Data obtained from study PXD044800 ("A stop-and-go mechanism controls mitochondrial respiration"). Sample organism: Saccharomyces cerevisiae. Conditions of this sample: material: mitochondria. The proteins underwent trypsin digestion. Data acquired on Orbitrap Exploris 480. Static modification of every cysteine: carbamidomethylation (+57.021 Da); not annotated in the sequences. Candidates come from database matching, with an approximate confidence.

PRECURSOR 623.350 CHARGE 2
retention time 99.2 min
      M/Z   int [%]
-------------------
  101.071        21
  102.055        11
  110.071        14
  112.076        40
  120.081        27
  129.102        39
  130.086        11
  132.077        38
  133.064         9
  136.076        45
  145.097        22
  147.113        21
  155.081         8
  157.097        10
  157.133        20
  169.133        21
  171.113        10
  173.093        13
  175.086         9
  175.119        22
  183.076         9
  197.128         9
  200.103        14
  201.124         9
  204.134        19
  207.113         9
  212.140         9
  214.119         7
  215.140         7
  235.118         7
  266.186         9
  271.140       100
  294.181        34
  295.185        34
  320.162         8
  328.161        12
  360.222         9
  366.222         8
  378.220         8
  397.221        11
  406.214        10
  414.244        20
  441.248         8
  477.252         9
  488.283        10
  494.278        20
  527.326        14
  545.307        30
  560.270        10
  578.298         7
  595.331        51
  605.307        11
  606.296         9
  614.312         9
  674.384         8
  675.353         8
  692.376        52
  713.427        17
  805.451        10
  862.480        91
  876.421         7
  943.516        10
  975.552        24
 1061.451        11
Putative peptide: GGK[+27.9949]IGLFGGAGVGK
Confidence: weak, 60%
Other contenders: [+27.9949]-GGKIGLFGGAGVGK (very weak, 30%)
Too few site-determining ions to place the modification firmly.
Observed mass: 1244.685 Da
Labelled peaks (best match): {"y_1": 147.113, "y_2": 204.134, "y_4": 360.222, "y_6": 488.283, "y_7": 545.307, "y_8": 692.376, "y_9": 805.451, "y_10": 862.480, "y_11": 975.552, "b_3": 271.140, "b_5": 441.248, "b_11": 943.516, "y_1-H2O": 129.102, "y_1-NH3": 130.086, "y_8-NH3": 675.353, "internal-GVG": 214.119, "Imm-F": 120.081}